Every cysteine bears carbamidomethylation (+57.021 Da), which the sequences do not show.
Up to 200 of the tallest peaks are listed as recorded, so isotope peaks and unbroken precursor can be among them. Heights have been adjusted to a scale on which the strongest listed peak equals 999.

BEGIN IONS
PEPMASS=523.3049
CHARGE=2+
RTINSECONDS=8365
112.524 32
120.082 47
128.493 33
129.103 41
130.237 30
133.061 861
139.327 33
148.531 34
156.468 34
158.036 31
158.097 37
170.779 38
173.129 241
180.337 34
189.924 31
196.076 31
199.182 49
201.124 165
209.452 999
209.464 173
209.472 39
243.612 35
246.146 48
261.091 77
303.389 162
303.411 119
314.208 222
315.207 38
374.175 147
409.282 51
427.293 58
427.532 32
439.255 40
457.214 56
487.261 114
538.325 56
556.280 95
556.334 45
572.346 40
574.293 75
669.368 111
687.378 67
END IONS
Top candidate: TVLIMELIN - high, 98%
PTMs: none | Formula: C47H84N10O14S | Mass error: +6.0 ppm | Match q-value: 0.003 | Measured neutral mass: 1044.595 Da | Residues whose order the peaks leave open: T1-V2, M5-E6
What each peak is:
133.061,y1
246.146,y2
201.124,b2
314.208,b3
427.293,b4
687.378,b6
409.282,b4-H2O
669.368,b6-H2O
173.129,a2
374.175,int(IME)
487.261,int(LIME)

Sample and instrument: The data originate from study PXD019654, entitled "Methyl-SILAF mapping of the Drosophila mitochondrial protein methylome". Sample origin: Drosophila melanogaster. The proteins underwent trypsin digestion. Peptide fragmentation: HCD.